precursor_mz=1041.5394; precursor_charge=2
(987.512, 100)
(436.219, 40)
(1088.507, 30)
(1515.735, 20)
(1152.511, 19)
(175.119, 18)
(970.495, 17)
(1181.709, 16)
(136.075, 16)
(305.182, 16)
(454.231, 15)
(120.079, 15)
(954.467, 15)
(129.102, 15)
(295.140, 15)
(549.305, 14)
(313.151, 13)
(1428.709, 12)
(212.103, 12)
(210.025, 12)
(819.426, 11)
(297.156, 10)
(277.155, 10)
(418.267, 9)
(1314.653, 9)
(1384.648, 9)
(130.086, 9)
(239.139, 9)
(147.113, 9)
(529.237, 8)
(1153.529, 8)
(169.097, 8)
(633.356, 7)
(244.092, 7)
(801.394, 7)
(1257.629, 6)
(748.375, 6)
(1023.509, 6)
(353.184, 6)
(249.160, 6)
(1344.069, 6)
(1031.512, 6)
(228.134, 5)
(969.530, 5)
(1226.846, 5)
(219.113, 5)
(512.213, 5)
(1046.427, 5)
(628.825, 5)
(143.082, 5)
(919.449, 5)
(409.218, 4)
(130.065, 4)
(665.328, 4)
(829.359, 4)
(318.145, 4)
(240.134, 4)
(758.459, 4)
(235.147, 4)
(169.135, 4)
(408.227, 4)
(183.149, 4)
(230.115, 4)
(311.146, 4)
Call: (+27.99)-LPNTLSGGGGNVPAADNTLGTK
Probability correct: 0.85
Other contenders: other (confidence 0.15)
Modifications: formylation on the N-terminus
Share of listed intensity explained: 55%
From protein: IPTL-CTERM protein sorting domain-containing protein (MELA_00855, A0A564ZIL9)
Position in protein: 150-171
Species: Candidatus Methylomirabilis
Observed mass: 2081.064 Da
Peak annotations: 147.11 (y1+), 305.18 (y3+), 418.27 (y4+), 633.36 (y6+), 748.38 (y7+), 819.43 (y8+), 987.51 (y10+), 1257.63 (y13+), 1314.65 (y14+), 1428.71 (y16+), 1515.74 (y17+), 239.14 (b2+), 353.18 (b3+), 454.23 (b4+), 129.10 (y1-H2O+), 130.09 (y1-NH3+), 970.50 (y10-NH3+), 436.22 (b4-H2O+), 549.31 (b5-H2O+), 143.08 (AA internal), 169.10 (PA internal), 212.10 (PN internal), 240.13 (PAA internal), 295.14 (PNT-H2O internal), 313.15 (PNT internal)

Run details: Biological source: Candidatus Methylomirabilis lanthanidiphila. Sample conditions: material: enriched S-layer patches from bioreactor enrichment culture; medium: nitrite mineral medium with methane; extract: S-layer enrichment (SDS boiling, ultracentrifugation). Enzyme: trypsin. The mass spectrometer was Q Exactive.